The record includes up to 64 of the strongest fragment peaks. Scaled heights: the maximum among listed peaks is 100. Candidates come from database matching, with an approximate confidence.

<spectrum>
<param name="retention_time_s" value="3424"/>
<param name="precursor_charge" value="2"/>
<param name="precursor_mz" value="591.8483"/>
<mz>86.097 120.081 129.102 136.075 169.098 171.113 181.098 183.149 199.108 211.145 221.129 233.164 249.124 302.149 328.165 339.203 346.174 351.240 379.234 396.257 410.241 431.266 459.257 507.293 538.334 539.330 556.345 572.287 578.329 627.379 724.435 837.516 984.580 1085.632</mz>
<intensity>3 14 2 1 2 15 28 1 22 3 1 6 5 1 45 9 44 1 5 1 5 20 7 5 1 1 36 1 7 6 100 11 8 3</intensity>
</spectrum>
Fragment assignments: y5 at 556.345; y6 +A at 627.379; y7 +P at 724.435; y8 +I at 837.516; y9 +F at 984.580; y10 +T at 1085.632; b2 +PT at 199.108; b3 +F at 346.174; b4 +I at 459.257; y1-H2O at 129.102; b2-H2O at 181.098; b3-H2O at 328.165; a2 at 171.113; a4 at 431.266; internal PA at 169.098; internal IP-CO at 183.149; internal IP at 211.145; internal TF-CO at 221.129; internal TF at 249.124; internal PIQ at 339.203; internal IPAP at 379.234; internal APIQ at 410.241; internal PAPIQ at 507.293; internal PAPIQA at 578.329; L/I immonium at 86.097; F immonium at 120.081
Match: PTFIPAPIQAK
Probability correct: 99%
Alternative assignments: none found
Mods: none
Chemical formula: C57H91N13O14
Precursor error: +1.0 ppm
Intensity explained: 97%
Cleavages seen: 6 of 10
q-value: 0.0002
Source protein: Angiotensinogen (AGT, P01019)
Protein's organism: Homo sapiens
Observed mass: 1181.682 Da
Cleavage: one end was not made by the enzyme

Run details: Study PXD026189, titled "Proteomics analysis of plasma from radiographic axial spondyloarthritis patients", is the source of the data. Species sampled: Homo sapiens. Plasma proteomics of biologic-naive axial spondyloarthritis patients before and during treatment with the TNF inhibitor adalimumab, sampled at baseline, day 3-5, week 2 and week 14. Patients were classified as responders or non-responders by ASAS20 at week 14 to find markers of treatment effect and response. Sample conditions: material: depleted plasma; time: baseline; treatment: none (pre-treatment); clinical group: axial spondyloarthritis, non-responder. Digestion protease: trypsin. Measurements were performed with Q Exactive HF as the instrument.